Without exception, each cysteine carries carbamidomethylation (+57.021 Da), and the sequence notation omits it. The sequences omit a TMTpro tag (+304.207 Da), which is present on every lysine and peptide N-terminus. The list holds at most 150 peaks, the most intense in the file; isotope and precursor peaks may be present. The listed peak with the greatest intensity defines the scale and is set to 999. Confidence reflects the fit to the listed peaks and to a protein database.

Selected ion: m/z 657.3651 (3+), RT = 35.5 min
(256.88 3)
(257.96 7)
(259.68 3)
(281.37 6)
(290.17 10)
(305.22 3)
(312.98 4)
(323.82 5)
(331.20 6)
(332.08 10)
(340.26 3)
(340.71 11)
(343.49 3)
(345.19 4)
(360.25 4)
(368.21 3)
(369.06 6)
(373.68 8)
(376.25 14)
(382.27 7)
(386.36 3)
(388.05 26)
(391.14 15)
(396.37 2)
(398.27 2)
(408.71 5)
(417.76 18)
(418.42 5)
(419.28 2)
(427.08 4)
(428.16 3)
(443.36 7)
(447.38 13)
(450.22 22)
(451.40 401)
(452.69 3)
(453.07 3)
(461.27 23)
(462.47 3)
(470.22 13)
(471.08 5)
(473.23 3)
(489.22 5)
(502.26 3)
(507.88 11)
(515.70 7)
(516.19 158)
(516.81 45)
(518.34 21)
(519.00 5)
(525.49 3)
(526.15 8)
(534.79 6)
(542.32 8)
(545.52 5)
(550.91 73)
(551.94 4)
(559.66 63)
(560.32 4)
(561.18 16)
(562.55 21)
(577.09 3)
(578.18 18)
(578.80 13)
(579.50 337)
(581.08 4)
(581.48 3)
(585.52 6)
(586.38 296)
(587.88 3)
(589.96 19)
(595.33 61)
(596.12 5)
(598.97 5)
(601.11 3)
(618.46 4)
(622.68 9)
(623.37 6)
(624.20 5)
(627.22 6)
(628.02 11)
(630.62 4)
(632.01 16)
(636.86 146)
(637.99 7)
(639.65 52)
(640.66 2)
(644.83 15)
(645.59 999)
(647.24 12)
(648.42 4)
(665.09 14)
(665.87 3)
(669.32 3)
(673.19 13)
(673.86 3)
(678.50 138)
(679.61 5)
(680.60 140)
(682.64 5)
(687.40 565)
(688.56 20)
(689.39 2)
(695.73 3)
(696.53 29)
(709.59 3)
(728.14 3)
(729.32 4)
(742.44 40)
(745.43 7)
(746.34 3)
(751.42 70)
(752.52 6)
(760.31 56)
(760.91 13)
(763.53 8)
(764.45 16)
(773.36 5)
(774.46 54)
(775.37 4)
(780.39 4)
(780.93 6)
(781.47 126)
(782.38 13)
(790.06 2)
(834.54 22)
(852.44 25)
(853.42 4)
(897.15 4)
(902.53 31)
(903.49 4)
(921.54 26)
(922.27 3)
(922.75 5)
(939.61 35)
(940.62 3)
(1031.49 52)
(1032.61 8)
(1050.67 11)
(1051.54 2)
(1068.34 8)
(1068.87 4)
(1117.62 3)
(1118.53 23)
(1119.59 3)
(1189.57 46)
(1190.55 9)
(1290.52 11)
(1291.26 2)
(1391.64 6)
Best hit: AAAQQQESATTQK [very high, 99%]
Modified residues: only the fixed ones | Theoretical neutral mass: 1969.0726 Da | Precursor error: +0.5 ppm | Matched intensity: 79% | Bonds covered: 9 of 12 | Source protein: Rhodopsin (Rho, P15409) | Taxon: Mus musculus | Neutral mass: 1969.073 Da | Cleavage: one end was not made by the enzyme | Order taken from the database: A1-A3
Ion assignments: {"451.40": "y1", "579.50": "y2", "680.60": "y3", "781.47": "y4", "852.44": "y5", "939.61": "y6", "518.34": "b3", "774.46": "b5", "902.53": "b6", "1031.49": "b7", "516.19": "b7++", "1118.53": "b8", "559.66": "b8++", "1189.57": "b9", "595.33": "b9++", "645.59": "b10++", "696.53": "b11++", "760.31": "b12++", "834.54": "y5-H2O", "921.54": "y6-H2O", "461.27": "y6-H2O++", "550.91": "b8-H2O++", "586.38": "b9-H2O++", "636.86": "b10-H2O++", "687.40": "b11-H2O++", "751.42": "b12-H2O++", "775.37": "b5 iso1", "782.38": "y4 iso1", "853.42": "y5 iso1", "903.49": "b6 iso1", "940.62": "y6 iso1", "1032.61": "b7 iso1", "1119.59": "b8 iso1", "1190.55": "b9 iso1"}

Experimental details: The sample was sourced from Mus musculus. Sample conditions: material: retina; mixed conditions: nine mouse strains at 4, 12 and 18 months, both sexes, plus pooled carrier channel. enzyme=trypsin. Note that the data were acquired on Orbitrap Eclipse with CID fragmentation. Fragments were measured at unit resolution, so match them within 0.5 m/z.